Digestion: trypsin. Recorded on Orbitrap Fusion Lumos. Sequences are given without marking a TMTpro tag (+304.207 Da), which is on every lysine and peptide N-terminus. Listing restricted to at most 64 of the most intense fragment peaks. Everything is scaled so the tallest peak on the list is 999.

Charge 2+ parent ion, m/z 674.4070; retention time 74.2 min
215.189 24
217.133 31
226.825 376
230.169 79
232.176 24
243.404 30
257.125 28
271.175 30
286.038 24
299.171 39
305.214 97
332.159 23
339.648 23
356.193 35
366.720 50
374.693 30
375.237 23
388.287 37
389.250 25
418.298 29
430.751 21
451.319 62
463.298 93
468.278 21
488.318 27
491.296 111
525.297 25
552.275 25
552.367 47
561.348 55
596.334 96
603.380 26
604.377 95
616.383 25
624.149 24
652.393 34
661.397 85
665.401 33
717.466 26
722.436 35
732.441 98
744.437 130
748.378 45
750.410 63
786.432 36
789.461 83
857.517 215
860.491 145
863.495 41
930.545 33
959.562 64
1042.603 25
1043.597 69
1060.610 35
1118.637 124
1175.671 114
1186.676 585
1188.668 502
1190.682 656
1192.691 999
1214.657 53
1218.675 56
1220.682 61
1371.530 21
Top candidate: WLGAQVTLR - confident
Mods: only the fixed ones
Formula: C56[13C]7H103N15[15N]2O15
Calculated monoisotopic mass: 1346.7995 Da
Precursor error: -0.0 ppm
Explained intensity: 23%
Measured neutral mass: 1346.799 Da
Fragment ions:
- 389.250: y3
- 488.318: y4
- 616.383: y5
- 744.437: y7
- 857.517: y8
- 491.296: b1
- 604.377: b2
- 661.397: b3
- 732.441: b4
- 860.491: b5
- 959.562: b6
- 1060.610: b7
- 271.175: y2-NH3
- 1042.603: b7-H2O
- 463.298: a1
- 665.401: precursor-H2O²⁺
- 257.125: internal-GAQ
- 299.171: internal-AQV
- 356.193: internal-GAQV
- 305.214: whole tag